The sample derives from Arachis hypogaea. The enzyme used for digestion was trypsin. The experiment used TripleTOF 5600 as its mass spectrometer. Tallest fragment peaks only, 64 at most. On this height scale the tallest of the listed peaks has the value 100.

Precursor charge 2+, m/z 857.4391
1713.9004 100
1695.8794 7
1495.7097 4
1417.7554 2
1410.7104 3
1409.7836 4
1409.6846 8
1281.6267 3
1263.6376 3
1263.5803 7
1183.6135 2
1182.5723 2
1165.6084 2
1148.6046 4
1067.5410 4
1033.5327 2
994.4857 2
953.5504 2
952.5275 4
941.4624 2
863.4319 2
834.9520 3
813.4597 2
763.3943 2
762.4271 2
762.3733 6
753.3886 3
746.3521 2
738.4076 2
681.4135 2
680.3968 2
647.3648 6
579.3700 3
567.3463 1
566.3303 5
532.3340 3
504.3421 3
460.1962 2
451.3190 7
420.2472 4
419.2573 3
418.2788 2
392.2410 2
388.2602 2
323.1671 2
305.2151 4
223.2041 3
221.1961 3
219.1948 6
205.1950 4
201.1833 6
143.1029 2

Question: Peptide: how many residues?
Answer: 10 residues in total.

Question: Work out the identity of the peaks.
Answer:
451.32 y1 +K(+304.21)
738.41 y4 +GDD
952.53 y6 +TI
1067.54 y7 +D
1182.57 y8 +D
419.26 b1 +(+304.21)-N
532.33 b2 +L
647.36 b3 +D
863.43 b5 +DT
1033.53 b7 +IG
1263.58 b9 +DD
504.34 a2
1713.90 prec

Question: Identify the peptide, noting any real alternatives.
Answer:
  (+304.21)-NLDDTIGDDK(+304.21) | 0.99

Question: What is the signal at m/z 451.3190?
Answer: The ion y1 accounts for m/z 451.3190: the last residue (K), charge 1+.